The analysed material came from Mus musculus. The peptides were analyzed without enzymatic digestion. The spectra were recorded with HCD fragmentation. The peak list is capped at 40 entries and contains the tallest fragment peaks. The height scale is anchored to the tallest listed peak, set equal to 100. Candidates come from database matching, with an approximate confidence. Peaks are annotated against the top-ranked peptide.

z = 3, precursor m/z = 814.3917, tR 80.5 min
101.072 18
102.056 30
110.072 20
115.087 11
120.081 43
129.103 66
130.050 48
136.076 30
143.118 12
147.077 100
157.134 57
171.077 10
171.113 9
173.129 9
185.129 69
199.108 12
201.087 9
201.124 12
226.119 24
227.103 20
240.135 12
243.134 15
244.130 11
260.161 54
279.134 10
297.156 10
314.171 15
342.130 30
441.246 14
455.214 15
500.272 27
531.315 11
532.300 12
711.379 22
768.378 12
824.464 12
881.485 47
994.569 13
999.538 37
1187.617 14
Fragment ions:
147.077 → y1 +Q
260.161 → y2 +L
185.129 → b2 +AL
314.171 → b3 +E
768.378 → b7
130.050 → y1-17
243.134 → y2-17
157.134 → a2
297.156 → internal PQA
342.130 → internal PED
455.214 → internal PEDL
101.072 → imm(Q)
102.056 → imm(E)
Plausible peptides:
  ALEPEDLPQAAEQDEM[Oxidation]RLELQ	0.90
Modified residues: oxidation on M16 | Precursor mass error: +4.3 ppm | Bonds covered: 5 of 20 | Observed mass: 2440.153 Da